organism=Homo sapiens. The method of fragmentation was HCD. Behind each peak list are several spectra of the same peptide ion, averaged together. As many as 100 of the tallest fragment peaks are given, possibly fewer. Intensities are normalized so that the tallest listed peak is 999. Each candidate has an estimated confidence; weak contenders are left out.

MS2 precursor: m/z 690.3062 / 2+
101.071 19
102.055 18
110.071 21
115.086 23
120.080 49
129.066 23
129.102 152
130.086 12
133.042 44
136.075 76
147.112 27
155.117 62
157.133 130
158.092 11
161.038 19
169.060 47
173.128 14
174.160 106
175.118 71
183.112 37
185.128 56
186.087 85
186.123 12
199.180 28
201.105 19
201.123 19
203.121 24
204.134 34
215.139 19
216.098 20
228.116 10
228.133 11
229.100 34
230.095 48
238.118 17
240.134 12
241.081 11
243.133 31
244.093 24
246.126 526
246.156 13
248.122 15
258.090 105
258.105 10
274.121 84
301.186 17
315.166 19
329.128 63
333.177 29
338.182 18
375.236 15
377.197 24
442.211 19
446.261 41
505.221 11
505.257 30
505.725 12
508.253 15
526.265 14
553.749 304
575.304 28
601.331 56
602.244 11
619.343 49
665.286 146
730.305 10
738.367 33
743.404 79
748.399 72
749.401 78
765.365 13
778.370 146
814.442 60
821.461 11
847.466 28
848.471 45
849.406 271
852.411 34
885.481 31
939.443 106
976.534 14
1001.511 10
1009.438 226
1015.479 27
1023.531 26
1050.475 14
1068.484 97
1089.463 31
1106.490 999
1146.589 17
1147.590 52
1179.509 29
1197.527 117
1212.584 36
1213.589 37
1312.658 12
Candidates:
1. C(cam)LPC(cam)ALC(cam)QMAR (very strong)
Chemical formula: C54H94N18O16S4 | Theoretical neutral mass: 1378.5978 Da | Share of listed intensity explained: 58% | Bond coverage: 9 of 10 | Protein match: Cornifelin (CNFN, Q9BYD5) | Protein positions: 96-106 | Organism: Homo sapiens
Fragment ions:
101.071	imm. Q
133.042	a1
157.133	int(AL-CO)
158.092	y1-NH3
175.118	y1
185.128	int(AL)
230.095	int(PC(cam)-CO)
246.126	a2
246.156	y2
258.090	int(PC(cam))
274.121	b2
329.128	int(PC(cam)A)
377.197	y3
442.211	int(LPC(cam)A)
505.221	y8 2+
505.257	y4
505.725	y8 2+ isotope
553.749	y9 2+
602.244	b5
665.286	y5
730.305	int(PC(cam)ALC(cam)Q)
778.370	y6
849.406	y7
1009.438	y8
1089.463	y9-NH3
1106.490	y9